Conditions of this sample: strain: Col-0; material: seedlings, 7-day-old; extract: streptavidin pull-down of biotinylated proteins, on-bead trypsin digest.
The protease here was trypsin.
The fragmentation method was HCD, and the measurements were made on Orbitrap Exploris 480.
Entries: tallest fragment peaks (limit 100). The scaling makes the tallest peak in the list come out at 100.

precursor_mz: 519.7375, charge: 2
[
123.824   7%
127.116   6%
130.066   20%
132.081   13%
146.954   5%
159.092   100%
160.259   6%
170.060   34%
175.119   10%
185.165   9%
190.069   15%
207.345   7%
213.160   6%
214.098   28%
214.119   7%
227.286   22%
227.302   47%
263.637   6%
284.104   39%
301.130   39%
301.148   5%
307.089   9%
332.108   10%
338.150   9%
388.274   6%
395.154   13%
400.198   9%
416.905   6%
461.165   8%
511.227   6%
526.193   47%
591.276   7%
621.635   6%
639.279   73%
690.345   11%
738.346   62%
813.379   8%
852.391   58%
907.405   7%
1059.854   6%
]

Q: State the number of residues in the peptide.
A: The peptide has 8 residues.

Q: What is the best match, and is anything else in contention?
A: WNVIMAC[Methylthio]R (99%)

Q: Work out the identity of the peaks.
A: 159.092 is imm W, 175.119 is y1, 185.165 is int VI-CO, 213.160 is int VI, 214.119 is int NV, 284.104 is b2-NH3, 301.130 is b2, 307.089 is y2-NH3, 395.154 is y3, 400.198 is b3, 511.227 is precursor-NH3++, 526.193 is y4, 639.279 is y5, 738.346 is y6, 852.391 is y7